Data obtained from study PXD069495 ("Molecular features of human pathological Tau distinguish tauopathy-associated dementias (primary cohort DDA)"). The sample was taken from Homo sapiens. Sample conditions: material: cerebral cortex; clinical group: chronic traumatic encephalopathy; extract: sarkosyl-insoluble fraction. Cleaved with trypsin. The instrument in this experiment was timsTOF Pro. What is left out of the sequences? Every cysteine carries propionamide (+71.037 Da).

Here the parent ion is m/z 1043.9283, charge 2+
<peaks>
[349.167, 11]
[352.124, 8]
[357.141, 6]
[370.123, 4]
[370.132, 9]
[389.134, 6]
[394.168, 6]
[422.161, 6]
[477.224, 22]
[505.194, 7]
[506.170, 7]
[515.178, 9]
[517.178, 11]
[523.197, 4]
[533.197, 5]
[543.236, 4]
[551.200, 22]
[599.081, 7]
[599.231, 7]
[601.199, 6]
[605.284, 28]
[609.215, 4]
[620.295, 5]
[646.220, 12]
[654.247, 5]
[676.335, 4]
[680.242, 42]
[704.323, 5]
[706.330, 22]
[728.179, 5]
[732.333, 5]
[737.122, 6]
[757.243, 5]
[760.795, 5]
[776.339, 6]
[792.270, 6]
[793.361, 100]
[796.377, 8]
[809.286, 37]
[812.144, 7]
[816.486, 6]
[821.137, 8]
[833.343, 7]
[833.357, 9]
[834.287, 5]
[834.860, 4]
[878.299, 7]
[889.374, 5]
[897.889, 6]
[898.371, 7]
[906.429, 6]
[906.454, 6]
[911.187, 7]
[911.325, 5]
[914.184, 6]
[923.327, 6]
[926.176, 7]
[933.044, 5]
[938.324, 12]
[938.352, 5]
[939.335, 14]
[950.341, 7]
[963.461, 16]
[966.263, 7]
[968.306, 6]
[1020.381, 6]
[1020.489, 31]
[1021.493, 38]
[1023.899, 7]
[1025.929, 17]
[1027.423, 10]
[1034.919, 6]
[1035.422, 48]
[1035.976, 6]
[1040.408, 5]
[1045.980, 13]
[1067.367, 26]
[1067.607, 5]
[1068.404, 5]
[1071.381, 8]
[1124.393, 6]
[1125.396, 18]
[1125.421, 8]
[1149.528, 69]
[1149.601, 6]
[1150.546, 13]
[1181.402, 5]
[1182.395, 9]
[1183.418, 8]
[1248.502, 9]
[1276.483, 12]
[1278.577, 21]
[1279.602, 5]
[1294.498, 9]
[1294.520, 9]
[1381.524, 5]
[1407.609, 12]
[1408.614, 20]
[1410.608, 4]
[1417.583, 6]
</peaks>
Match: YEEEEEEEGGLSTQQCR
Est. probability: 99%
Alternatives: n/a
Error: -0.6 ppm | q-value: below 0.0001 | Source protein: Prickle-like protein 2 (PRICKLE2, Q7Z3G6) | Residues: 503-519 | Precursor neutral mass: 2085.842 Da | Order not fixed by the main ion series: Y1-E2, C16-R17
Peaks accounted for: y2 = 349.17, a3 = 394.17, b3 = 422.16, y3 = 477.22, int. EEEE = 517.18, b4-H2O = 533.20, b4 = 551.20, y4 = 605.28, b5 = 680.24, y12 2+ = 704.32, y5 = 706.33, y6-NH3 = 776.34, y6 = 793.36, b6 = 809.29, y14 2+ = 833.36, y15-NH3 2+ = 889.37, y15 2+ = 897.89, y7 = 906.45, b7 = 938.32, b7 M+1 = 939.34, y8 = 963.46, y9 = 1020.49, y9 M+1 = 1021.49, prec-H2O 2+ = 1034.92, prec-NH3 2+ = 1035.42, b8 = 1067.37, b9 = 1124.39, y10 = 1149.53, b10 = 1181.40, b11-H2O = 1276.48, y11 = 1278.58, b11 = 1294.50, b12 = 1381.52, y12 = 1407.61, y12 M+1 = 1408.61